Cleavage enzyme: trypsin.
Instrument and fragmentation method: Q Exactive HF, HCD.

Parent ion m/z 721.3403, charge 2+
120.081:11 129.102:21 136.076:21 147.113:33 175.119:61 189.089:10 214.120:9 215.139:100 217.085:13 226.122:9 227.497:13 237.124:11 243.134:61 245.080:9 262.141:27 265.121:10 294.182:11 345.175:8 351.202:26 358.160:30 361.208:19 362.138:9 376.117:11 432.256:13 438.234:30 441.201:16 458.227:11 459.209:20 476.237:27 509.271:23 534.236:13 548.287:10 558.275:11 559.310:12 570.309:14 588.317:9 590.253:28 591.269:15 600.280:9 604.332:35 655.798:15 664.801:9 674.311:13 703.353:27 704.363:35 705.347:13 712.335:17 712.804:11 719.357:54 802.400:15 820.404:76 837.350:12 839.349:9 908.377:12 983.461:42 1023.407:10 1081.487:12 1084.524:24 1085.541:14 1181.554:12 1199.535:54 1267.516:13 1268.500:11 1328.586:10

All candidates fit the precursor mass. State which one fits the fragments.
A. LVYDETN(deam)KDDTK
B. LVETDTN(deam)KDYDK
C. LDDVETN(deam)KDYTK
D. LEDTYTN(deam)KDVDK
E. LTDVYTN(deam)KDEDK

The answer is D. Matching b and y ions: 3 for A, 5 for B, 3 for C, 17 for D and 5 for E.

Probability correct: 99%
Interpreted peaks:
y1-H2O 129.102
imm. Y 136.076
y1 147.113
a2 215.139
internal TY-CO 237.124
b2 243.134
y2 262.141
internal TY 265.121
internal TN(deam)K 345.175
b3 358.160
y3 361.208
b4-H2O 441.201
y4-H2O 458.227
b4 459.209
y4 476.237
y10-H2O²⁺ 591.269
y10²⁺ 600.280
y5 604.332
y11-H2O²⁺ 655.798
y11²⁺ 664.801
precursor-H2O²⁺ 712.335
y6 719.357
y7-H2O 802.400
y7 820.404
y8 983.461
b9 1081.487
y9 1084.524
y10 1199.535
y11 1328.586